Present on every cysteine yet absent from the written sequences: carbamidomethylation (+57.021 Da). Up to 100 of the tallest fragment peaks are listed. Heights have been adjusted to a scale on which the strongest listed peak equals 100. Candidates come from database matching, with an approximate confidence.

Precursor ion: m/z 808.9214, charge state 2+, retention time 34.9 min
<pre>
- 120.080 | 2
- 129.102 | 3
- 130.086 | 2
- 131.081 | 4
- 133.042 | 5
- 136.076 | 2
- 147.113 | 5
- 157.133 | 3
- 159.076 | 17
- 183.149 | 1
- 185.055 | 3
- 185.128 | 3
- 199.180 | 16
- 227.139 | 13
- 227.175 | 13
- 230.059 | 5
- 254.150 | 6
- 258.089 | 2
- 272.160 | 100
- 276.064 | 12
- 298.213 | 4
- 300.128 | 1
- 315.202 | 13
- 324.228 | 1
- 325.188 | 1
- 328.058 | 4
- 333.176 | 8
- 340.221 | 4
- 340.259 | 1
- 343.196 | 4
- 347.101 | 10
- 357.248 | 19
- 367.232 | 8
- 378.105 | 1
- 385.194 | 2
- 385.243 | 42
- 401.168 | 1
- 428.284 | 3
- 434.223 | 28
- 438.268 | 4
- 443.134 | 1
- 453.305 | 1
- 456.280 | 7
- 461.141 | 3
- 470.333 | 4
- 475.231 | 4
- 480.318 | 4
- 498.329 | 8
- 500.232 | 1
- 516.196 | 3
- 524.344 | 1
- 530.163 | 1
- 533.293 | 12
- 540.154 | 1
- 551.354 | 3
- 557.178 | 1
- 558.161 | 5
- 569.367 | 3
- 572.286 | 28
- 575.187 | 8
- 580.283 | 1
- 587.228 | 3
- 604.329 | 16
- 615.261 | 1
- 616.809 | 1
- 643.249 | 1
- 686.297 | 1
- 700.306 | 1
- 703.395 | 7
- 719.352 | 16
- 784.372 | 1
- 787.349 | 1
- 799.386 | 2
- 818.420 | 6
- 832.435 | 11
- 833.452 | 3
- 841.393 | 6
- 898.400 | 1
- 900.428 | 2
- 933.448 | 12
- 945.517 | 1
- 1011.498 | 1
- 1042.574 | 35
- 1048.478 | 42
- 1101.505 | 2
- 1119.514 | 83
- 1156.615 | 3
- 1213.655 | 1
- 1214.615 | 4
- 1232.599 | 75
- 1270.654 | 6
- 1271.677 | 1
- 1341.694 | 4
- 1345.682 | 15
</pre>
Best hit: SALILADDDVAVTGEK - almost certain, 99%
PTMs: none
Intensity explained: 69%
Cleavages seen: 14 of 15
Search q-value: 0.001
Annotation: 272.160 b3 | 1119.514 y11 | 1232.599 y12 | 1048.478 y10 | 385.243 b4 | 434.223 y4 | 357.248 a4 | 159.076 b2 | 604.329 y6 | 199.180 internal LI-CO | 1345.682 y13 | 227.175 internal LI | 933.448 y9 | 533.293 y5 | 367.232 b4-H2O | 333.176 y3 | 498.329 b5 | 703.395 y7 | 254.150 b3-H2O | 818.420 y8 | 147.113 y1 | 1341.694 b14 | 298.213 internal ALI | 480.318 b5-H2O | 131.081 a2 | 470.333 a5 | 551.354 b6-H2O | 129.102 y1-H2O | 569.367 b6 | 157.133 internal AL-CO | 185.128 internal AL | 130.086 y1-NH3 | 1101.505 y11-H2O | 616.809 y12++ | 340.259 internal LIL | 401.168 internal DDVA

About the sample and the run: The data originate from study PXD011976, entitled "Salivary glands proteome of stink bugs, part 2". Origin (species): Nezara viridula. Sample details: material: salivary glands; sex and stage: mature female; extract: soluble protein extract, trypsin digest. Digest: trypsin. Measured on Q Exactive Plus.